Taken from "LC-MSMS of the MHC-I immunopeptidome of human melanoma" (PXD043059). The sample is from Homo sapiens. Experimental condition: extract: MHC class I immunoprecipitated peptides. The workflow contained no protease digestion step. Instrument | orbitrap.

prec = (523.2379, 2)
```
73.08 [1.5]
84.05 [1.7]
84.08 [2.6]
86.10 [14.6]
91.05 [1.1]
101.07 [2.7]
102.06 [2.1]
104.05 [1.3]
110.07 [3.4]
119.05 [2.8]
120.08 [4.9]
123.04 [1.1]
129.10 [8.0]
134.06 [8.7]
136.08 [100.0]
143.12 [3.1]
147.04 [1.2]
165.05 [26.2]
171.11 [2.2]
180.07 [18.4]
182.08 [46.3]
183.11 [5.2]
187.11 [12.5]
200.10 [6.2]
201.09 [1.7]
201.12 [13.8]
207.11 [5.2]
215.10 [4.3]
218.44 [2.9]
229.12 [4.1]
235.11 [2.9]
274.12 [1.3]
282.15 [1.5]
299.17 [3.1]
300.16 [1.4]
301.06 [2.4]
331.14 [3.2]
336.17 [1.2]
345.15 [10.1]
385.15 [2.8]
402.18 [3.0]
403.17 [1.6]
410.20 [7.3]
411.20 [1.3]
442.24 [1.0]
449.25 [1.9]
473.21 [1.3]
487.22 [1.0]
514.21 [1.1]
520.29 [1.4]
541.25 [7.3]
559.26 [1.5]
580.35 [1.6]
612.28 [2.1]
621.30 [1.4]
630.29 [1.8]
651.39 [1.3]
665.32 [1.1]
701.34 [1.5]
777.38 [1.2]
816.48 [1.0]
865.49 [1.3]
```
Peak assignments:
y1 +Y 182.08
y2 +Y 345.15
y4 +AA 487.22
b2 +EV 229.12
b3 +A 300.16
b5 +QM 559.26
b6 +A 630.29
b7 +A 701.34
b3-H2O 282.15
b4-H2O 410.20
b5-H2O 541.25
b6-H2O 612.28
a1 102.06
a2 201.12
int. VA-CO 143.12
int. VA 171.11
int. AQ 200.10
int. AY-CO 207.11
int. AY 235.11
int. MAA 274.12
int. VAQ 299.17
int. AQM 331.14
int. AQMA 402.18
imm E-H2O 84.05
imm Q 101.07
imm M 104.05
imm Y 136.08
Candidate: EVAQMAAYY
Certainty: 0.99
Other possibilities: none in contention
Theoretical neutral mass: 1044.4586 Da | Precursor mass error: +2.5 ppm | Intensity explained: 62% | Backbone bonds with an ion: 6 of 8 | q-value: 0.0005 | Species: Homo sapiens | Residues whose order the peaks leave open: E1-V2, Q4-M5